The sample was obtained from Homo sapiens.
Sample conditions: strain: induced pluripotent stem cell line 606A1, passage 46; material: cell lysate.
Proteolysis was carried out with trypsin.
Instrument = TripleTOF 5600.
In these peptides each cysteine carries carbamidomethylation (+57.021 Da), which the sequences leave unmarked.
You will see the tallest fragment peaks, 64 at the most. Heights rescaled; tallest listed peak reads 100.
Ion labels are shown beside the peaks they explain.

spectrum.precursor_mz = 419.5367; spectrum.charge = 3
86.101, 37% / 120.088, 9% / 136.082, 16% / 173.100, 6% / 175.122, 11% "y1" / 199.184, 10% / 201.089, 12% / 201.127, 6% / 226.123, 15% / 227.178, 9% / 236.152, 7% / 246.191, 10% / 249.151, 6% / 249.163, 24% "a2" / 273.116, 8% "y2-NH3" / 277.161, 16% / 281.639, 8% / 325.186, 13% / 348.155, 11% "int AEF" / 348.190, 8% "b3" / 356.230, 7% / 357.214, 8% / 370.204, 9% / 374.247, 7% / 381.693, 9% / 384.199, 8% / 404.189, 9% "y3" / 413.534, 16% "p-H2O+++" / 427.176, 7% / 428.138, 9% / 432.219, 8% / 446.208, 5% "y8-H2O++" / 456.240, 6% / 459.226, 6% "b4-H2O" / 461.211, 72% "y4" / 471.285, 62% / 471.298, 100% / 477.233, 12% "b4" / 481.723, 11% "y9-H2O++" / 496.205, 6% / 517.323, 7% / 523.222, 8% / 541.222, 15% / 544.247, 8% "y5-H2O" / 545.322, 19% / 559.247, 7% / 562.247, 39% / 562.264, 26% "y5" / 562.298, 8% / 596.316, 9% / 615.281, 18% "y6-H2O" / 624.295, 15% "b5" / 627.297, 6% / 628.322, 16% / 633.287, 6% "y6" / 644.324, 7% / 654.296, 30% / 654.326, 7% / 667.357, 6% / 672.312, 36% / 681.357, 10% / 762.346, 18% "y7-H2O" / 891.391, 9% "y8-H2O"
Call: YLAEFATGNDR
Probability correct: 90%
Molecular formula: C55H81N15O19
Theoretical neutral mass: 1255.5833 Da
Intensity explained: 31%
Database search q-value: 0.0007
Species: Homo sapiens
Observed mass: 1255.588 Da